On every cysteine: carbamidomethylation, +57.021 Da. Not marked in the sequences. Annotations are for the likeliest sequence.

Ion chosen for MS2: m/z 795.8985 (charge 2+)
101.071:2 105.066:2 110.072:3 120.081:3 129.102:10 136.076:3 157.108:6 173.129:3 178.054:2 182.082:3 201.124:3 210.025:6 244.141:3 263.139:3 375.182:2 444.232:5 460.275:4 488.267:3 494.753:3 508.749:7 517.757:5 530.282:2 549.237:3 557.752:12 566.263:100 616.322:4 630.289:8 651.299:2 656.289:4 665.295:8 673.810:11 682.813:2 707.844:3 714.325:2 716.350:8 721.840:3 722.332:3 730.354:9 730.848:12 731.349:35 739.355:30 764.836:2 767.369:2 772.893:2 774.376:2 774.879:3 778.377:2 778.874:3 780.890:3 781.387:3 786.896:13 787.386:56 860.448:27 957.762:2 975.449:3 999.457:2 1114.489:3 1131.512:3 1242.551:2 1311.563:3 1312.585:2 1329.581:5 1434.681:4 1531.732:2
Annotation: y4 at 460.275; y7 +RED at 860.448; y12 at 1434.681; b2 +RS at 244.141; b3 +M at 375.182; b4 +L at 488.267; b5 +Q at 616.322; b6 +D at 731.349; b7^2+ +R at 444.232; b8^2+ +E at 508.749; b9 +D at 1131.512; b9^2+ at 566.263; b10^2+ +Q at 630.289; b11^2+ +S at 673.810; b12^2+ +I at 730.354; b6-17 at 714.325; b8-17 at 999.457; b9-17 at 1114.489; b9-17^2+ at 557.752; b10-17 at 1242.551; b11-17 at 1329.581; b11-17^2+ at 665.295; b12-17^2+ at 721.840; parent-18^2+ at 786.896; parent-17^2+ at 787.386; int(SI-28) at 173.129; int(SI) at 201.124; imm(Q) at 101.071
Best candidate: RSMLQDREDQSIL (prob. 0.99)
Molecular formula: C64H111N21O24S | Calculated mass: 1589.7832 Da | Share of listed intensity explained: 68% | Bonds covered: 12 of 12 | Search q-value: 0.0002 | Precursor neutral mass: 1589.782 Da | Residues the ladder does not order: none

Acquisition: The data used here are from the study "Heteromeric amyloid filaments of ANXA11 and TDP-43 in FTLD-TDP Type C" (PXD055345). The biological source of the sample is Homo sapiens. Conditions of this sample: material: prefrontal cortex, sarkosyl-insoluble filament extract; clinical group: FTLD-TDP type C; extract: sarkosyl-insoluble, chymotrypsin digest; fraction: 2. Protease for the digest: chymotrypsin. Run on Q Exactive Plus, fragmented with HCD.